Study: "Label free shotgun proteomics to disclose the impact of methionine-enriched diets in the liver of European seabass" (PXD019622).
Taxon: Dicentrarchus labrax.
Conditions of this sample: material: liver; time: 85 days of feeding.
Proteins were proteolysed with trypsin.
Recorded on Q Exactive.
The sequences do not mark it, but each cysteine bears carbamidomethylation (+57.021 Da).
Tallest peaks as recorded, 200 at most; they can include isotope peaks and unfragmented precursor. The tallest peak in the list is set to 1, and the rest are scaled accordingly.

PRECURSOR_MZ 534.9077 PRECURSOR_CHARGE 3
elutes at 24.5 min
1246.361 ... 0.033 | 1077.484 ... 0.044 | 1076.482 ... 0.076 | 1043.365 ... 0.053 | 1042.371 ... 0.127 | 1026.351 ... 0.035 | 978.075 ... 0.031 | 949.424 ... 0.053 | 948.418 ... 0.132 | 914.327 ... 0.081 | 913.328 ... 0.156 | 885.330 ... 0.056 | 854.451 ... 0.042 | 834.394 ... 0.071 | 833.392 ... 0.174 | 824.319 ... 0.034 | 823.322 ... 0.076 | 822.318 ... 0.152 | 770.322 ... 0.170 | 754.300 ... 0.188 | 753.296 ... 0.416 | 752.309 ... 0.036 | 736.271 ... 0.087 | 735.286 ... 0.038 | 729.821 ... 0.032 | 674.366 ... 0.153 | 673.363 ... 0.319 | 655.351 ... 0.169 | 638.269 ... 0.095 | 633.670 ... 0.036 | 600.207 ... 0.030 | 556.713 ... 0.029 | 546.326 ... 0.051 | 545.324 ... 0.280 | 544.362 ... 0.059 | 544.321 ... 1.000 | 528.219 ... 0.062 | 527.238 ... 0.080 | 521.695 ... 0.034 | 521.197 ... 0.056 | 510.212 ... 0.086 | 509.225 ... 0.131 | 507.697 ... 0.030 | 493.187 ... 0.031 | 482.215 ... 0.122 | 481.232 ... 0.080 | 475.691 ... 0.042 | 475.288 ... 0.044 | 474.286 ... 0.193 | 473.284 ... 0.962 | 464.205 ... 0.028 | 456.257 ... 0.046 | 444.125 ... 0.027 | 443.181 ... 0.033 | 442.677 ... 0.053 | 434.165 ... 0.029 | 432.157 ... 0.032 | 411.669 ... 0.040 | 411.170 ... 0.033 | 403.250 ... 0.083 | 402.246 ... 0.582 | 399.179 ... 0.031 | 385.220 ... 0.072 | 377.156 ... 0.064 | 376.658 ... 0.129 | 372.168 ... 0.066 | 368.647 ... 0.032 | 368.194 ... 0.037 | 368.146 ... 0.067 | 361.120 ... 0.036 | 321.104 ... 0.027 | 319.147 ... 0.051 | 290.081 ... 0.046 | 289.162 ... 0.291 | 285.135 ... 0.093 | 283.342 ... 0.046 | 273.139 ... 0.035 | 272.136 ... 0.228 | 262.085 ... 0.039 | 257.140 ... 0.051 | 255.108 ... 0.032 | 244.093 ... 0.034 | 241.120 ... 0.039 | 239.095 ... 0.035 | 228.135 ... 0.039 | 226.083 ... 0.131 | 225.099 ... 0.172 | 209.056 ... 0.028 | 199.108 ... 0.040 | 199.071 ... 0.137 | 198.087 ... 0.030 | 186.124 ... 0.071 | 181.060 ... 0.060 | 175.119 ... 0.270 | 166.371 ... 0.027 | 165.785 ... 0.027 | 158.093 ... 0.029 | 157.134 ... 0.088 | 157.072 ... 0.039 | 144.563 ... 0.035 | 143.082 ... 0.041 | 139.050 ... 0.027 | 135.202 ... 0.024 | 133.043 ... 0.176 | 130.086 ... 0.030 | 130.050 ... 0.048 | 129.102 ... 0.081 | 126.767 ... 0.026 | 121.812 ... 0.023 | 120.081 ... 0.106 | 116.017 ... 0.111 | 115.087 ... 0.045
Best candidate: QNFHQDCEAAINR
Certainty: secure
Molecular formula: C65H99N23O23S
Matched intensity: 76%
Bond coverage: 9 of 12
From protein: Ferritin (LOC127351862, A0A8C4I394)
Precursor neutral mass: 1601.701 Da
Order taken from the database: Q1-H4
Peaks accounted for:
y5 544.321
y4 473.284
y3 402.246
b6-NH3 753.296
y6 673.363
y2 289.162
y5 13C 545.324
y1 175.119
y2-NH3 272.136
y4 13C 474.286
b6-NH3 13C 754.300
immonium C(cam) 133.043
y7 833.392
b2-H2O 225.099
b6 770.322
y6-H2O 655.351
b7-NH3 913.328
y6 13C 674.366
y8 948.418
b2-NH3 226.083
b4-H2O 509.225
b6-H2O 2+ 376.658
b8-NH3 1042.371
immonium F 120.081
b5-NH3 638.269
int FH 285.135
b4-NH3 510.212
y3 13C 403.250
b7-NH3 13C 914.327
b4 527.238
y9 1076.482
y3-NH3 385.220
y7 13C 834.394
b3-H2O 372.168
int FHQD 528.219
b8-H2O 2+ 521.197
y8 13C 949.424
b8-NH3 13C 1043.365
b5-H2O 2+ 319.147
y5 13C2 546.326
int FH-CO 257.140
int CE 290.081
y4-NH3 456.257
int AA-CO 115.087
y4 13C2 475.288
y9 13C 1077.484
int AA 143.082
int IN 228.135
int CE-CO 262.085
b6-H2O 752.309
int CEA 361.120
y2-NH3 13C 273.139
b8-H2O 2+ 13C 521.695
int QD 244.093
int CEAA 432.157
int NFH 399.179
y1-NH3 158.093
b9-H2O 2+ 556.713